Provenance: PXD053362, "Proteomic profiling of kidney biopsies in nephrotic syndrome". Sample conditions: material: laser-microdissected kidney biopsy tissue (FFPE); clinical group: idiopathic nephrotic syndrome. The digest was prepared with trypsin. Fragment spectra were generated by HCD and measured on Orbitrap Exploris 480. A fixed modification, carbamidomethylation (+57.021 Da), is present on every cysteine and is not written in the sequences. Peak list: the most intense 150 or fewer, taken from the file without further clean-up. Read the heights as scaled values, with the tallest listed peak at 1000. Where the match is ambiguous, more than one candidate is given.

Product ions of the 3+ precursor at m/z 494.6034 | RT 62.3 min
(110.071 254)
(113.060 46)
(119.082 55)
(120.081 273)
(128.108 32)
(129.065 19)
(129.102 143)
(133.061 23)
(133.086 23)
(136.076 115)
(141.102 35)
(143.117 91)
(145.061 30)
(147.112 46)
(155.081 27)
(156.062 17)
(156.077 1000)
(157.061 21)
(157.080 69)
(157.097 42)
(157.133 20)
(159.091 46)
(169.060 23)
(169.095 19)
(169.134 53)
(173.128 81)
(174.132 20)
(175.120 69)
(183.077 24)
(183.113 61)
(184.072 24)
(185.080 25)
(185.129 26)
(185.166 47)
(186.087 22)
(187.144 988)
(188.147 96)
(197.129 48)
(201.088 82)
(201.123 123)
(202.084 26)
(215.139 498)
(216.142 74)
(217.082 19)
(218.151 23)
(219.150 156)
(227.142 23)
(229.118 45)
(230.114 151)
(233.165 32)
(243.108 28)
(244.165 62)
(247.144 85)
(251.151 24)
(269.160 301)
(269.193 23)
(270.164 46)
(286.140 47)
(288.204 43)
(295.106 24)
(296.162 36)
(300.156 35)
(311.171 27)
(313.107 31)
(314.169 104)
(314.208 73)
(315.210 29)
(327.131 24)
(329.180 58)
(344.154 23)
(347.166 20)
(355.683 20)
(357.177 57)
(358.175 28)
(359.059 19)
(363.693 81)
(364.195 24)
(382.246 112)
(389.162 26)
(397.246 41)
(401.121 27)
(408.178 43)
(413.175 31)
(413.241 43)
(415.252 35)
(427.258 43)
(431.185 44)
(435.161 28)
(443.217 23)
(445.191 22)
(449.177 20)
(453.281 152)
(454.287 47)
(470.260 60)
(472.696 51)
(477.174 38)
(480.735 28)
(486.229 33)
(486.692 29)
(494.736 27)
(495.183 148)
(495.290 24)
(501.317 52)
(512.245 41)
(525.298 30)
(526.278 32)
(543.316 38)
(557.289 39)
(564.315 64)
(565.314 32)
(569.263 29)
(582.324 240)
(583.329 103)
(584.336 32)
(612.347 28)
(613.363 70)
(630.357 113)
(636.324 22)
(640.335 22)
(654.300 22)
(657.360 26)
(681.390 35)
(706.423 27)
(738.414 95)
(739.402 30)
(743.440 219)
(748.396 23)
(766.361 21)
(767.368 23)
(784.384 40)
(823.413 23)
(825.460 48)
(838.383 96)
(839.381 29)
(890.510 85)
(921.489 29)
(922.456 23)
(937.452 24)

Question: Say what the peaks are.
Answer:
y1 +H	156.08
y2 +I	269.16
y3 +L	382.25
y4 +A	453.28
y4^2	227.14
y5 +E	582.32
y6 +V	681.39
y7 +G	738.41
y8 +S	825.46
b2 +TL	215.14
b3 +V	314.21
b4 +T	415.25
b5 +Q	543.32
b6 +N	657.36
y2-H2O	251.15
y5-H2O	564.32
y9-H2O	921.49
y9-NH3	922.46
b2-H2O	197.13
b4-H2O	397.25
b5-H2O	525.30
b5-NH3	526.28
b6-NH3	640.34
b8-NH3	784.38
a2	187.14
internal-GV-CO	129.10
internal-SG	145.06
internal-GV	157.10
internal-AL-CO	157.13
internal-VT-CO	173.13
internal-EA-H2O	183.08
internal-VT-H2O	183.11
internal-AL	185.13
internal-EA	201.09
internal-VT	201.12
internal-VE	229.12
internal-TQ	230.11
internal-QN	243.11
internal-GVE	286.14
internal-EAL-H2O	296.16
internal-VEA	300.16
internal-VTQ-H2O	311.17
internal-EAL	314.17
internal-VTQ	329.18
internal-TQN	344.15
internal-GVEA	357.18
internal-VEAL	413.24
internal-EALI	427.26
internal-TQNS	431.19
imm(H)	110.07
y1 iso1	157.08
internal-VT-CO iso1	174.13
a2 iso1	188.15
b2 iso1	216.14
y2 iso1	270.16
b3 iso1	315.21
y4 iso1	454.29
y5-H2O iso1	565.31
y5 iso1	583.33
y5 iso2	584.34

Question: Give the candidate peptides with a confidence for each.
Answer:
- TLVTQNSGVEALIH (0.99)

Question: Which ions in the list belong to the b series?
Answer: b2, b3, b4, b5 and b6.

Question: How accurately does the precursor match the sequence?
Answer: Error -0.1 ppm vs. calculated m/z 494.6035.